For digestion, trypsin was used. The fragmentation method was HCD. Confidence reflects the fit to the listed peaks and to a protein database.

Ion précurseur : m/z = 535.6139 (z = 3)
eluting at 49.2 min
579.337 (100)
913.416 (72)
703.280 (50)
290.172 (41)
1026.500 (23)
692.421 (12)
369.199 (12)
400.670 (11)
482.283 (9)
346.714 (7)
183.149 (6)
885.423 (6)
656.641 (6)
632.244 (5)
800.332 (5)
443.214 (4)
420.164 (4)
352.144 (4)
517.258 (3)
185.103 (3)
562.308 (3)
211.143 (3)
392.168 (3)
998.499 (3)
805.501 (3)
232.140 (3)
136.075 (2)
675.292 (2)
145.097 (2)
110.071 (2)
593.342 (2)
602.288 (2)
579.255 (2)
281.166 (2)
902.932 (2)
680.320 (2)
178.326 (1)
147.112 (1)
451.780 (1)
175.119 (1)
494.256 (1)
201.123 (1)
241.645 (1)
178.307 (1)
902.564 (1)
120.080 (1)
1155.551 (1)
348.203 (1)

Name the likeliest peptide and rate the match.
(-17.03)-QGNHPDAPILPLHGR - 0.99

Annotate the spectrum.
- y5, 579.34
- b9, 913.42
- b7, 703.28
- y5++, 290.17
- b10, 1026.50
- y6, 692.42
- y3, 369.20
- b8++, 400.67
- y4, 482.28
- y6++, 346.71
- internal PI-CO, 183.15
- a9, 885.42
- b6, 632.24
- b8, 800.33
- b4, 420.16
- b7++, 352.14
- y3++, 185.10
- y5-NH3, 562.31
- internal PI, 211.14
- a4, 392.17
- a10, 998.50
- y7, 805.50
- y2, 232.14
- immonium H, 110.07
- y11++, 593.34
- y8++, 451.78
- y1, 175.12
- y4++, 241.65
- y8, 902.56
- internal PLH, 348.20

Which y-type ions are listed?
y1, y2, y3, y4, y5, y6, y7, y8 and y11.

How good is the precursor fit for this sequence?
From the calculated m/z, 535.6146, an error of -1.3 ppm follows.

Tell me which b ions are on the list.
b4, b6, b7, b8, b9 and b10.

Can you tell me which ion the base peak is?
m/z 579.337, ion y5, the last 5 residues (PLHGR), charge 1+.